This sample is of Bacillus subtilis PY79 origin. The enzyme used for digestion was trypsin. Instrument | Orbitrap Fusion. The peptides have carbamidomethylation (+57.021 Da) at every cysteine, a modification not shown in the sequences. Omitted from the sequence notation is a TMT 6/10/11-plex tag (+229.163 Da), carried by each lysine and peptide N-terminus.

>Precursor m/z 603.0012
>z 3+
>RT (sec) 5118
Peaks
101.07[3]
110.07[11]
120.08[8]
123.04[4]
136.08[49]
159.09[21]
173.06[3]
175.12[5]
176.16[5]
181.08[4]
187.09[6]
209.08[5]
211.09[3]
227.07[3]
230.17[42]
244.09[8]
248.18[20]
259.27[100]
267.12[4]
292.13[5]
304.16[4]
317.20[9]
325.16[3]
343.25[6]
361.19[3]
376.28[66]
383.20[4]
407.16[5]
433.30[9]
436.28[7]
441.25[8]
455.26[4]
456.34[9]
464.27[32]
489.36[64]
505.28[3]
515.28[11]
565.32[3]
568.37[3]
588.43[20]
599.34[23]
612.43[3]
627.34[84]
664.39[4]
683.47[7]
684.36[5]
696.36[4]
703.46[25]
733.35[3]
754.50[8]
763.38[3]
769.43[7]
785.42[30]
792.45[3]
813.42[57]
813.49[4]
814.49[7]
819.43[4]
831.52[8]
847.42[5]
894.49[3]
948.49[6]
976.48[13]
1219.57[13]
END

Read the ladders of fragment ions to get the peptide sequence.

The precursor is at m/z 603.0012, its charge is 3+, and its neutral mass is 1805.982 Da.

y series, read from the C-terminus, beginning at water plus a proton (19.018):
y1 376.28: +357.26 = K(+229.16)
y2 489.36: +113.08 = L/I
y3 588.43: +99.07 = V
y4 703.46: +115.03 = D
y5 831.52: +128.06 = Q
End of the y ladder to MH+: 975.47 = an open gap

Reading the b ions from the N-terminus, with a proton (1.007) as the start:
b1 317.20: +316.19 = S with the terminal +229.16
b2 464.27: +147.07 = F
b3 627.34: +163.07 = Y
b4 813.42: +186.08 = W
b5 976.48: +163.06 = Y
b7 1219.57: +243.09 = a gap that may be D + Q, or E + N, or G + W (this step gives no order)
From the last b ion to the whole peptide (MH+ - H2O): 569.41 = an open gap

The peptide matched here is SFYWYQDVIK; its mass is calculated as 1805.976 Da. The ladders do not distinguish L from I.

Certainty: 99%
Annotation: 627.34 [b3], 376.28 [y1], 489.36 [y2], 813.42 [b4], 136.08 [imm Y], 230.17 [whole tag], 464.27 [b2], 785.42 [a4], 703.46 [y4], 599.34 [a3], 159.09 [imm W], 588.43 [y3], 1219.57 [b7], 976.48 [b5], 317.20 [b1], 244.09 [internal QD], 120.08 [imm F], 831.52 [y5], 814.49 [y5-NH3], 436.28 [a2], 948.49 [a5], 407.16 [internal YQD], 292.13 [internal YQ], 101.07 [imm Q]